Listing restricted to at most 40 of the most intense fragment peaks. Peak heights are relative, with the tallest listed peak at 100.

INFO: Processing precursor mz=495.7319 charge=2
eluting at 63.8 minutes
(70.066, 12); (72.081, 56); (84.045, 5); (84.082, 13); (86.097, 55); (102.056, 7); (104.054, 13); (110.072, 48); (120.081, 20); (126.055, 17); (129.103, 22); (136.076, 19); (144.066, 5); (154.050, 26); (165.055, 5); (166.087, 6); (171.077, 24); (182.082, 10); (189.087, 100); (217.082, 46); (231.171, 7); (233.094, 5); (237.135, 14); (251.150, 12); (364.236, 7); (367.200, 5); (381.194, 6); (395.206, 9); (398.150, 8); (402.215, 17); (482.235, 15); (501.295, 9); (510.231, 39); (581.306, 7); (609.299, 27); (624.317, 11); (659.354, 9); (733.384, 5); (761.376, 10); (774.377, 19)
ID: SEDGSLHVF (high)
Elemental formula: C43H63N11O16 | Calculated mass: 989.4454 Da | Mass error: +3.9 ppm | Matched intensity: 56% | Cleavages seen: 4 of 8 | From protein: tRNA (34-2'-O)-methyltransferase regulator WDR6 (WDR6, Q9NNW5) | Location: 1002-1010
Fragment ions: 189.087 a2, 72.081 immonium V, 86.097 immonium L/I, 110.072 immonium H, 217.082 b2, 120.081 immonium F, 774.377 y7, 402.215 y3, 237.135 HV internal, 251.150 LH internal, 659.354 y6, 395.206 GSLH internal, 102.056 immonium E, 166.087 y1, 84.045 immonium E-H2O

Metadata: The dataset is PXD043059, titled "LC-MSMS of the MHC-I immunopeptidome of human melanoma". The sample was obtained from Homo sapiens. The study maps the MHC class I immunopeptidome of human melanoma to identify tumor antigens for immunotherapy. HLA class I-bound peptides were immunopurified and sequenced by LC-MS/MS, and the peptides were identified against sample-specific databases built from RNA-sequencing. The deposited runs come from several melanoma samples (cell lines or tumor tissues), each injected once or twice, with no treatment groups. No protease step here; the peptides were measured undigested. The instrument was orbitrap.